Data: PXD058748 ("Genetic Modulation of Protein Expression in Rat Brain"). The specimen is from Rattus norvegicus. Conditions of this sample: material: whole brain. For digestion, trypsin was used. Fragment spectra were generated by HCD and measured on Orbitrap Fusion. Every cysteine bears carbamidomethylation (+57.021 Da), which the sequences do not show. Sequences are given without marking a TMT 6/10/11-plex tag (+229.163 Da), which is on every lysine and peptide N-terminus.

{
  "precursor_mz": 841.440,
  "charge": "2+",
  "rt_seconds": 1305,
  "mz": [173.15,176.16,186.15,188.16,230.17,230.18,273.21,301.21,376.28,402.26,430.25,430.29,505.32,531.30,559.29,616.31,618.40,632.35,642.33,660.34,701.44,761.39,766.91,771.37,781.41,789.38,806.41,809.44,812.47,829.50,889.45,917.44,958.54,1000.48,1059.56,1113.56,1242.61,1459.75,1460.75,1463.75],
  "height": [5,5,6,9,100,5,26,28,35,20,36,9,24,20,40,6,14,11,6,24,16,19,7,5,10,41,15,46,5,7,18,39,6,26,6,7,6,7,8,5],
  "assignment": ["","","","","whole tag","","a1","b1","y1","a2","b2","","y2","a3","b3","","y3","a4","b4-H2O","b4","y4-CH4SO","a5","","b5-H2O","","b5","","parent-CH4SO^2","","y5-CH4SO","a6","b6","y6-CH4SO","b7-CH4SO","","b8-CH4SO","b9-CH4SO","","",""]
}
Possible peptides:
  AEETEQM[+15.9949]IEK 99%
Mods: oxidation on M7
Formula: C65[13C]8H122N14[15N]2O26S
Calculated mass: 1680.8646 Da
Intensity explained: 85%
Protein: Vesicle amine transport 1-like (Vat1l, M0R3N4)
Location: 9-18
Protein's organism: Rattus norvegicus